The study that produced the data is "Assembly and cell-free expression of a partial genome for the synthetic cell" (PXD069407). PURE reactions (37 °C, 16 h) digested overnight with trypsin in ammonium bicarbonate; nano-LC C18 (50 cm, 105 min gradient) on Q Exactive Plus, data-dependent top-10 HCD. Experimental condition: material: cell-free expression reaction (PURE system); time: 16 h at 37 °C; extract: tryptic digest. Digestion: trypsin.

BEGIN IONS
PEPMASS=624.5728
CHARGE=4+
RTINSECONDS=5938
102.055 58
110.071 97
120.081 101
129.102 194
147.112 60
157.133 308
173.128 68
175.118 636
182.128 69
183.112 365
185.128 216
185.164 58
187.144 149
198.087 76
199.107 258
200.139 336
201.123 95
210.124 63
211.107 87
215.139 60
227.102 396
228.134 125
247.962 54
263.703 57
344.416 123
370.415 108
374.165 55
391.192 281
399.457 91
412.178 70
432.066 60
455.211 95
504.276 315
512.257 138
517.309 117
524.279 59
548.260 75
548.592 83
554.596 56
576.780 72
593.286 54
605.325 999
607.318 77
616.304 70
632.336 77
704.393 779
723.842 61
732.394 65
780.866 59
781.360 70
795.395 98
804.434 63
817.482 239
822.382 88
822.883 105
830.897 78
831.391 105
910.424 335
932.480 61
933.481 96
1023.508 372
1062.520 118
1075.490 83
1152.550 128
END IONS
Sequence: QVSDGVAHIHASFNNTIVTITDR, probability 0.90
PTMs: none
Chemical formula: C107H171N33O36
Precursor mass error: +2.3 ppm
Neutral mass: 2494.262 Da
Stretches of unproven order: Q1-V2, S3-T16, T21-D22
Assignments: 110.071 = imm. H, 120.081 = imm. F, 173.128 = int VT-CO, 175.118 = y1, 183.112 = int VT-H2O, 187.144 = int TI-CO, 200.139 = a2, 201.123 = int VT, 210.124 = b2-H2O, 211.107 = b2-NH3, 215.139 = int TI, 228.134 = b2, 374.165 = y3-NH3, 391.192 = y3, 412.178 = b4-H2O, 504.276 = y4, 593.286 = b12-NH3²⁺, 605.325 = y5, 704.393 = y6, 723.842 = b14-NH3²⁺, 780.866 = b15-NH3²⁺, 817.482 = y7, 830.897 = b16-H2O²⁺, 831.391 = b16-NH3²⁺, 1152.550 = b22-NH3²⁺